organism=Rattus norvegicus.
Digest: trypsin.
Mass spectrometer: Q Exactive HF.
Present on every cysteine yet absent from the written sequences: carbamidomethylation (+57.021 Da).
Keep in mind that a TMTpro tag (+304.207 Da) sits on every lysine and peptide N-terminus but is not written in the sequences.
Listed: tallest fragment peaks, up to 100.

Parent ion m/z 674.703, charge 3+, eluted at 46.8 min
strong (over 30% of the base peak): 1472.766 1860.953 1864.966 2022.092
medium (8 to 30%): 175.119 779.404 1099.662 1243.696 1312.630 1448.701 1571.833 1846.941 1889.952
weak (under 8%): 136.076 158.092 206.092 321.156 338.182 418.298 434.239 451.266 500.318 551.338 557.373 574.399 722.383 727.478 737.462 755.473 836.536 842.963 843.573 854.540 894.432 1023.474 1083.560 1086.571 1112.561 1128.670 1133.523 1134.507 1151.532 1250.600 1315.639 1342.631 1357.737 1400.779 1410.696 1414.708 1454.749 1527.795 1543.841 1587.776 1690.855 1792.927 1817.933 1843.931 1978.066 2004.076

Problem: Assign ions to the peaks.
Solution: imm Y (136.076); y1-NH3 (158.092); y1 (175.119); y2-NH3 (321.156); y2 (338.182); b1 (418.298); y3-NH3 (434.239); y3 (451.266); b6++ (500.318); b2-NH3 (557.373); b2 (574.399); y6 (722.383); b4-NH3 (755.473); y7 (779.404); b13++ (842.963); b5-NH3 (854.540); y8 (894.432); y9 (1023.474); b7 (1128.670); y10-H2O (1133.523); y10-NH3 (1134.507); y10 (1151.532); b8 (1243.696); y11 (1250.600); b10 (1357.737); y13 (1448.701); b11-H2O (1454.749); b11 (1472.766); a12 (1543.841); b12 (1571.833); y14-NH3 (1587.776); prec (2022.092)

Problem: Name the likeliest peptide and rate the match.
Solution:
1. IRPTVQEDGGDVIYR 99%

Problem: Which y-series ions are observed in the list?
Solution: y1, y2, y3, y6, y7, y8, y9, y10, y11 and y13.